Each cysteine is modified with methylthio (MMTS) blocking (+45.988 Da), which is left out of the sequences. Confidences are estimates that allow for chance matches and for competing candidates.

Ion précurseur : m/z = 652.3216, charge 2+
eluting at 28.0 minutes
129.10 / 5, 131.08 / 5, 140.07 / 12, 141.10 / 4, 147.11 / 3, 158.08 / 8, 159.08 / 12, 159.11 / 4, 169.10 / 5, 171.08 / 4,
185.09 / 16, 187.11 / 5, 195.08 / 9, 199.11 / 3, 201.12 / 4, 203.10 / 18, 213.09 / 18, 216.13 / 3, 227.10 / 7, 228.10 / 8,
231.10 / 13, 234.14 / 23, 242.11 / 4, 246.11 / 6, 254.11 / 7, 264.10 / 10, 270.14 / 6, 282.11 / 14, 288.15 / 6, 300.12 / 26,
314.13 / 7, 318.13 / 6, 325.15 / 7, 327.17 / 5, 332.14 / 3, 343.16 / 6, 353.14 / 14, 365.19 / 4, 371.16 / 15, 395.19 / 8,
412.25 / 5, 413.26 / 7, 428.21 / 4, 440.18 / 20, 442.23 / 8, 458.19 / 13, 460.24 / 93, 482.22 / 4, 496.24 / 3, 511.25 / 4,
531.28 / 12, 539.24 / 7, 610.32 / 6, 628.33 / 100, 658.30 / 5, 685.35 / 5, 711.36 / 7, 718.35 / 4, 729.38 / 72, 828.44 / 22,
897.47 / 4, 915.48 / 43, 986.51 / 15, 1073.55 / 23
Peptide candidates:
- ETSASVTPAPESK - 99%
Mods: none
Molecular formula: C54H90N14O23
Matched intensity: 79%
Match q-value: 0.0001
Precursor neutral mass: 1302.629 Da
Stretches of unproven order: E1-T2, P10-E11
Interpreted peaks: {"129.10": "y1-H2O", "131.08": "int SA-CO", "141.10": "int PA-CO", "147.11": "y1", "159.08": "int SA", "159.11": "int SV-CO", "169.10": "int PA", "187.11": "int SV", "199.11": "int TP", "201.12": "int VT", "203.10": "a2", "213.09": "b2-H2O", "216.13": "y2-H2O", "227.10": "int PE", "228.10": "int SAS-H2O", "231.10": "b2", "234.14": "y2", "246.11": "int SAS", "270.14": "int TPA", "288.15": "int SVT", "300.12": "b3-H2O", "314.13": "int PES", "318.13": "b3", "365.19": "y7^2", "371.16": "b4-H2O", "395.19": "int PAPE", "442.23": "y4-H2O", "458.19": "b5-H2O", "460.24": "y4", "482.22": "int PAPES", "531.28": "y5", "610.32": "y6-H2O", "628.33": "y6", "658.30": "b7-H2O", "711.36": "y7-H2O", "729.38": "y7", "828.44": "y8", "897.47": "y9-H2O", "915.48": "y9", "986.51": "y10", "1073.55": "y11"}

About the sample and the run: This one is from Marchantia polymorpha. The enzyme used for digestion was trypsin. Instrument: Orbitrap Exploris 480; fragmentation: HCD.